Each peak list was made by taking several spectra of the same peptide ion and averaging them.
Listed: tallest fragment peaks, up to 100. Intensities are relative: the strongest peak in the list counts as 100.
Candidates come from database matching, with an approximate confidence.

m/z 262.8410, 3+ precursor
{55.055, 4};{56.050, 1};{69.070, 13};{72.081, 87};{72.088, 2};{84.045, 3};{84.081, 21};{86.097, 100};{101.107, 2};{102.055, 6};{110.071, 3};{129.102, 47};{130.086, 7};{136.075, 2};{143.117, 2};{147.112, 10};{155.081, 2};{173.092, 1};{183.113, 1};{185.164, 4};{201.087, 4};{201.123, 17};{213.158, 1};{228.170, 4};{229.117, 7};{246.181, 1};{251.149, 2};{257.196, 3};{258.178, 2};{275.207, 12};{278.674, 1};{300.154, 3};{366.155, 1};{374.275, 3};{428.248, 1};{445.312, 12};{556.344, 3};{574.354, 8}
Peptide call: IVEAVKK [high]
Share of listed intensity explained: 91%
Labelled peaks: 86.10 immonium L/I; 72.08 immonium V; 129.10 y_1-H2O; 84.08 immonium K-NH3; 201.12 internal-VE-CO; 275.21 y_2; 445.31 y_4; 147.11 y_1; 574.35 y_5; 229.12 internal-VE; 130.09 y_1-NH3; 102.06 immonium E; 228.17 internal-VK; 185.16 a_2; 201.09 internal-EA; 300.15 internal-VEA; 257.20 y_2-H2O; 84.05 immonium E-H2O; 556.34 y_5-H2O; 374.28 y_3; 258.18 y_2-NH3; 101.11 immonium K; 173.09 internal-EA-CO; 428.25 internal-EAVK; 213.16 b_2; 278.67 y_5-H2O++

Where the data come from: The biological source of the sample is Mus musculus. Dissociation method: HCD.